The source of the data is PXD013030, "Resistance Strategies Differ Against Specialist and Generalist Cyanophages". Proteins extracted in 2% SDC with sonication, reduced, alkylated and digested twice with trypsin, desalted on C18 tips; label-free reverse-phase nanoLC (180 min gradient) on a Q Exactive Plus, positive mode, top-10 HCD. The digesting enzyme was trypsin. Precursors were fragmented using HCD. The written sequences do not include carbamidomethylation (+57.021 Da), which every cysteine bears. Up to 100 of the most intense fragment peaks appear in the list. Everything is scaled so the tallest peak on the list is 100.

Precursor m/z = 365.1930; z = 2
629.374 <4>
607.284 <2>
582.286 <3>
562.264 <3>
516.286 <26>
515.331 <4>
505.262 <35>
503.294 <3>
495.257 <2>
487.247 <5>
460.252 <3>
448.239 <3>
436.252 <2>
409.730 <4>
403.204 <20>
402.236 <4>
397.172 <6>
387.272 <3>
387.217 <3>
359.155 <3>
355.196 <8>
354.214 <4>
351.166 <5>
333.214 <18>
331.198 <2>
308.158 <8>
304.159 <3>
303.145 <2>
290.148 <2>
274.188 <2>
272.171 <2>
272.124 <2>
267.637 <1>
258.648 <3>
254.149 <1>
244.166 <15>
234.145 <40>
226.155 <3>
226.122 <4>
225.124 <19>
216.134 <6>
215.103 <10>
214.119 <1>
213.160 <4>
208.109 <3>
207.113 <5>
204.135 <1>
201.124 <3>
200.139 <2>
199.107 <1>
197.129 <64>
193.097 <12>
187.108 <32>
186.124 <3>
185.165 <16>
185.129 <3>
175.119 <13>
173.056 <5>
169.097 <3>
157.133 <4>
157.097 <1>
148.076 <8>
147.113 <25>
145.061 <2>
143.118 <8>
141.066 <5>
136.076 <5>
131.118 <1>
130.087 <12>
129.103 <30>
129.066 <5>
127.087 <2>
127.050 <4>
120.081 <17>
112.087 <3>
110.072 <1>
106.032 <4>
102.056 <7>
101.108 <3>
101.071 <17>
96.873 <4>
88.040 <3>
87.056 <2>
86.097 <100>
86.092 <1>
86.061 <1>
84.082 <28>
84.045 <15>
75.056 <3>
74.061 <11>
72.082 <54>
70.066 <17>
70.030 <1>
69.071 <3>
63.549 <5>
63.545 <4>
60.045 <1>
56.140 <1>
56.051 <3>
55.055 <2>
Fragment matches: y1 +K 147.113; y2 +G 204.135; y5 +TEA 505.262; b2 +[-17.0265]-QL 225.124; y1-H2O 129.103; y1-NH3 130.087; y2-H2O 186.124; y2-NH3 187.108; y5-H2O 487.247; b2-H2O 207.113; b3-H2O 308.158; a1 84.045; a2 197.129; internal TEAG 359.155; imm. T 74.061; imm. K-NH3 84.082; imm. L/I 86.097; imm. Q 101.071; imm. K 101.108; imm. E 102.056
Top candidate: [-17.0265]-QLTEAGK (0.75)